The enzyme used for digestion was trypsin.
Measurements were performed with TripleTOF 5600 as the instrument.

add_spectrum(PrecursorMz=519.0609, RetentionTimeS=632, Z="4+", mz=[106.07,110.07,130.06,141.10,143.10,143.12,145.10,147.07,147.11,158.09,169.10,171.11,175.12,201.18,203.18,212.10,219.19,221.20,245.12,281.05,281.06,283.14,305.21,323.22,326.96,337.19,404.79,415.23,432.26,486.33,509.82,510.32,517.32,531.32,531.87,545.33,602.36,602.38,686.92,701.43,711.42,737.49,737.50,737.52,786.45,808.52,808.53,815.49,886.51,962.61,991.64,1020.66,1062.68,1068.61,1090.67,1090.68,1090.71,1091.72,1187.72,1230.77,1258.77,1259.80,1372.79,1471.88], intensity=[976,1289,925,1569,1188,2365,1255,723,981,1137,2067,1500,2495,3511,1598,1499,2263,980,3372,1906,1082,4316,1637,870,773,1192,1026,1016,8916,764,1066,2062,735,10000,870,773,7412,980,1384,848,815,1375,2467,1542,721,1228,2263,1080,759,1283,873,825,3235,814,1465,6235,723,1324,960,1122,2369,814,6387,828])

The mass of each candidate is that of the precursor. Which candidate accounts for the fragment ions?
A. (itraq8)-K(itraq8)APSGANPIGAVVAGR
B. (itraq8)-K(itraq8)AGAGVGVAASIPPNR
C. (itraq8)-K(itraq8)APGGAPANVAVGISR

C, sequence (itraq8)-K(itraq8)APGGAPANVAVGISR. Tally of matched b and y ions: 3 for A, 3 for B and 16 for C.

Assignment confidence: 99%
Assignments: 141.10 int. AP-CO | 158.09 y1-NH3+ | 169.10 int. AP | 175.12 y1+ | 245.12 y2-NH3+ | 283.14 int. PAN | 404.79 b2++ | 415.23 y4-NH3+ | 432.26 y4+ | 510.32 b5++ | 531.32 y5+ | 602.36 y6+ | 686.92 b9++ | 701.43 y7+ | 737.52 b1+ | 886.51 y9+ | 962.61 b4+ | 1062.68 a6+ | 1090.68 b6+ | 1187.72 b7+ | 1230.77 a8+ | 1258.77 b8+ | 1372.79 b9+ | 1471.88 b10+